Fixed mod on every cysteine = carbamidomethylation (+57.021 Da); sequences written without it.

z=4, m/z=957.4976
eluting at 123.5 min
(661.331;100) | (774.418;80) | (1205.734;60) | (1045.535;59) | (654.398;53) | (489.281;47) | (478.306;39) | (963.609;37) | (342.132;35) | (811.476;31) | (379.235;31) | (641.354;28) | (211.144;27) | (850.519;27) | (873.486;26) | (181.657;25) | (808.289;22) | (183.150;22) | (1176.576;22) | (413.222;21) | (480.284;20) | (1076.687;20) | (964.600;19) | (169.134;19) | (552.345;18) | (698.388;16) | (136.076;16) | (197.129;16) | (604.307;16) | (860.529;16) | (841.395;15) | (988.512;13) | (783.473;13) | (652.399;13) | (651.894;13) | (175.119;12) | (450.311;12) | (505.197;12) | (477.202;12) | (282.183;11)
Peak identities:
175.12 y1
489.28 y4
604.31 y5
661.33 y6
774.42 y7
873.49 y8
988.51 y9
1045.54 y10
1176.58 y11
654.40 b7
850.52 b9
963.61 b10
1076.69 b11
1205.73 b12
651.89 b13^2
169.13 int PV-CO
183.15 int PI-CO
197.13 int PV
211.14 int PI
342.13 int PED
413.22 int PIMA
505.20 int PEDY
552.35 int PVILE
136.08 immonium Y
652.40 b13^2 iso1
Best candidate: KAAALAQPVILEPIMAVEVTTPEDYMGDVIGDLNSR (high, 90%)
PTMs: none | Monoisotopic mass: 3825.9533 Da | Precursor error: +2.1 ppm | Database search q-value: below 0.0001 | Organism: Mycobacterium tuberculosis | Neutral mass: 3825.961 Da | Stretches of unproven order: K1-Q7, P8-V9, I14-Y25, L33-S35

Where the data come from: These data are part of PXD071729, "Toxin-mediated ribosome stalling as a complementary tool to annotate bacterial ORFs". Sample source (organism): Mycobacterium tuberculosis H37Rv. The protein sample was treated with trypsin for digestion. Instrument for these spectra: Orbitrap Eclipse.